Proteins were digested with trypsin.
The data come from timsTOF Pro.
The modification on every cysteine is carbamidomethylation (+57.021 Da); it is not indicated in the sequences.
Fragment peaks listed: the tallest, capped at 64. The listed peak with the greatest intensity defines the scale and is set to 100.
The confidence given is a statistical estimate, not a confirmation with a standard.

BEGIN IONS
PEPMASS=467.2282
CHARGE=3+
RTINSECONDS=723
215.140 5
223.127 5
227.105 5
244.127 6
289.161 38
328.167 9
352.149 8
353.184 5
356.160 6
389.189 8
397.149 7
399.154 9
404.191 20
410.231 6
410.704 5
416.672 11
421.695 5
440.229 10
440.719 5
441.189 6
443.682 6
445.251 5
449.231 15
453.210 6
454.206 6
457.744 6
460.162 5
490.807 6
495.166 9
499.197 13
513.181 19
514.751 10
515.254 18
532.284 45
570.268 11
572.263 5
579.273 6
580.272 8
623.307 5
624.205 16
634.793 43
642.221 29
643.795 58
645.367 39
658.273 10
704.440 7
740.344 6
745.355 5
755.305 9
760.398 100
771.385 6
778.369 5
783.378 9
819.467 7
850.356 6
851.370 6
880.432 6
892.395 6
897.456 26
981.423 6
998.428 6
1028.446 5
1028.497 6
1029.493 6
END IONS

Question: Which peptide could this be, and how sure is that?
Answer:
- IEEMHDLKDNR, 99%

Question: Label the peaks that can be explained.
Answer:
mz,ion
215.140,a_2+
244.127,internal KD
289.161,y_2+
404.191,y_3+
440.229,y_7-H2O++
440.719,y_7-NH3++
449.231,y_7++
514.751,y_8++
515.254,y_4-NH3+
532.284,y_4+
570.268,y_9-H2O++
579.273,y_9++
634.793,y_10-H2O++
643.795,y_10++
645.367,y_5+
755.305,b_6+
760.398,y_6+
880.432,y_7-NH3+
897.456,y_7+
1028.497,y_8+
1029.493,y_8+ iso1

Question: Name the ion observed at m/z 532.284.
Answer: Ion y_4+ is the peak at m/z 532.284: the last 4 residues (KDNR), charge 1+.

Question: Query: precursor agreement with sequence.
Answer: That is an error of +4.7 ppm, since the calculated m/z is 467.2260.

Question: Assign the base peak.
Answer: The ion at m/z 760.398 is y_6+, corresponding to the last 6 residues (DLKDNR), charge 1+.

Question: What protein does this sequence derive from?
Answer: Zinc finger protein 830 (XAT740_LOCUS41709, A0A815VZC6, Adineta ricciae), residues 245 to 255 (not unique: other genes encoding it, 2).